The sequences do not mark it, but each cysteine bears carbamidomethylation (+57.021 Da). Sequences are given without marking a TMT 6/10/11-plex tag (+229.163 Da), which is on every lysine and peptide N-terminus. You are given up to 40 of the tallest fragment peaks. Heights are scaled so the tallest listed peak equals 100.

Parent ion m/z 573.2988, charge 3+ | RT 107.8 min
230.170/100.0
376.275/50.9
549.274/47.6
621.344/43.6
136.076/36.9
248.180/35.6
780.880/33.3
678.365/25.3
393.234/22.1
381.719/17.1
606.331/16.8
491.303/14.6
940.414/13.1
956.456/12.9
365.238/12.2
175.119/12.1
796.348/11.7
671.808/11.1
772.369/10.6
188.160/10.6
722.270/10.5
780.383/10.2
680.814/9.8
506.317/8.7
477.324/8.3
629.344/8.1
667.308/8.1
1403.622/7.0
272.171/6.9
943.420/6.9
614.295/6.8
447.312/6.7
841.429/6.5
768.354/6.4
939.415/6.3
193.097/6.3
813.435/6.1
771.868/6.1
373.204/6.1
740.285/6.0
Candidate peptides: {"YLDGYDRDDK": "secure, 99%"}
Molecular formula: C70[13C]8H118N16[15N]2O25
Intensity explained: 65%
Cleavages seen: 9 of 9
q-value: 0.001
Cleavage: one end was not made by the enzyme
Identified fragments: 136.076 immonium Y, 230.170 intact tag, 365.238 a1, 373.204 y4-17^2, 376.275 y1, 381.719 y4^2, 393.234 b1, 491.303 y2, 506.317 b2, 549.274 y7^2, 606.331 y3, 614.295 b8^2, 621.344 b3, 671.808 b9^2, 678.365 b4, 813.435 a5, 841.429 b5, 956.456 b6

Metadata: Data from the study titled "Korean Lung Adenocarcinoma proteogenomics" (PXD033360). The sample derives from Homo sapiens. Sample details: material: lung tissue; clinical group: never-smoker lung adenocarcinoma without EGFR or ALK alteration; extract: tryptic peptides, high-pH reversed-phase fraction, global proteome; fraction: 4. Proteins were proteolysed with trypsin. Instrument = Q Exactive; fragmentation = HCD.